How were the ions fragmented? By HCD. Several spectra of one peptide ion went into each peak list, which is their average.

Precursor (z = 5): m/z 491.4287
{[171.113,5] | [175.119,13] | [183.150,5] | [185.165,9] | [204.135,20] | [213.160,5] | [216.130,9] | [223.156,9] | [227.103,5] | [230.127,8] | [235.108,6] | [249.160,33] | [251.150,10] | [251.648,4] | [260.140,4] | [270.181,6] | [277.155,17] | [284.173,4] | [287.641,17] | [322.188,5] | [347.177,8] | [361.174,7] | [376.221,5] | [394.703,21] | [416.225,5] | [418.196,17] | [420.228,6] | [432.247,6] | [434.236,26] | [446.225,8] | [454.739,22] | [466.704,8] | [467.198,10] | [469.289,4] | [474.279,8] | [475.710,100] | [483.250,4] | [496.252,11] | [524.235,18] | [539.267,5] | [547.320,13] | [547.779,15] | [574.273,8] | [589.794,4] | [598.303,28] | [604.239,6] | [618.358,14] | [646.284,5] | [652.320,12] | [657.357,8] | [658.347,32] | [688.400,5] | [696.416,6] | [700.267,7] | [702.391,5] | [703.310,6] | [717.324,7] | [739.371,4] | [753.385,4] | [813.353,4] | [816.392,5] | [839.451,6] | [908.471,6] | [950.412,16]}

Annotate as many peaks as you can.
204.135 -> y2 +GK, 432.247 -> y4 +VE, 702.391 -> y6 +NR, 839.451 -> y7 +H, 420.228 -> y7 2+, 251.150 -> b2 +HI, 322.188 -> b3 +A, 230.127 -> b4 2+ +H, 574.273 -> b5 +D, 287.641 -> b5 2+, 361.174 -> b6 2+ +F, 418.196 -> b7 2+ +N, 950.412 -> b8 +D, 475.710 -> b8 2+, 524.235 -> b9 2+ +P, 908.471 -> y8-H3PO4, 454.739 -> y8-H3PO4 2+, 547.779 -> y9-H3PO4 2+, 598.303 -> y10-H3PO4 2+, 466.704 -> b8-H2O 2+, 467.198 -> b8-NH3 2+, 223.156 -> a2

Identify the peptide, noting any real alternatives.
HIAHDFNDPLTWS[+79.9663]HNRVEGK
Confidence: secure, 98%
Other possibilities: none

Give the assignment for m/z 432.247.
m/z 432.247 is assigned as y4, that is, the last 4 residues (VEGK), charge 1+.